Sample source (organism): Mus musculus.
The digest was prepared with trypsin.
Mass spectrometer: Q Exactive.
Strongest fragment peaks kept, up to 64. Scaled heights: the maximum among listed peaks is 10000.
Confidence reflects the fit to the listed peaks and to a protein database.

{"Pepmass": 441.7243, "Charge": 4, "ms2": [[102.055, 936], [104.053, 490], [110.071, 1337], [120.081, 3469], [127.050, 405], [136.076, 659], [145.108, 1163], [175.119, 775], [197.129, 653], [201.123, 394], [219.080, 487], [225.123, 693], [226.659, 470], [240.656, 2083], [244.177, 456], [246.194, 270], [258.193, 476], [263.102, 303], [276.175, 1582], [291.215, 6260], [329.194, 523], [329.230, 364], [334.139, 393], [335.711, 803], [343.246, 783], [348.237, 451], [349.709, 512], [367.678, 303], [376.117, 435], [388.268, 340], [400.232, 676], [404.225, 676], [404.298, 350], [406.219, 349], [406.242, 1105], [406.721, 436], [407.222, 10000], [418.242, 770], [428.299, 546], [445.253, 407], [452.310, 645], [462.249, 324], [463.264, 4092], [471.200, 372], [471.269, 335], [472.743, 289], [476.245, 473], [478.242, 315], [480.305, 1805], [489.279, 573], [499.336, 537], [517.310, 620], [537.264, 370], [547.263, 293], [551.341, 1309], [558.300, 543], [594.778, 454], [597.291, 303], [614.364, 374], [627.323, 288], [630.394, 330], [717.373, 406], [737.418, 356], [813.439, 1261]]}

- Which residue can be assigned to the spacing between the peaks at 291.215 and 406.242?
  The separation is 115.027, consistent with aspartate (D) at residue mass 115.027.

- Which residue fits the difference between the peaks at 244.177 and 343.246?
  The spacing comes out at 99.069. That corresponds to valine (V), residue mass 99.068.

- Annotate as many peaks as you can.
  imm. E	102.055
imm. M	104.053
imm. H	110.071
imm. F	120.081
cleaved tag	145.108
b3++	240.656
b1	244.177
int FD	263.102
b4++	276.175
y1	291.215
int AFD	334.139
b2	343.246
b5++	349.709
int DME	376.117
y2	406.242
b6++	407.222
y3-H2O	445.253
a3	452.310
y3	463.264
int HAFD	471.200
b7++	472.743
b3	480.305
b8++	537.264
b4	551.341
b9++	594.778
b6	813.439

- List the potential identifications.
  [iTRAQ4plex]-VVHAFDMEDLGDK[iTRAQ4plex] (90%)

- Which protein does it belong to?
  CDGSH iron-sulfur domain-containing protein 1 (Cisd1, Q91WS0), residues 56 to 68.

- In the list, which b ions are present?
  b1, b2, b3, b4, b5, b6, b7, b8 and b9.

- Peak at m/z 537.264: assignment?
  The ion b8++ accounts for m/z 537.264: the first 8 residues (VVHAFDME), charge 2+.

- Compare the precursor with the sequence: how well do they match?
  The calculated value is m/z 441.7274, and the resulting error is -6.9 ppm.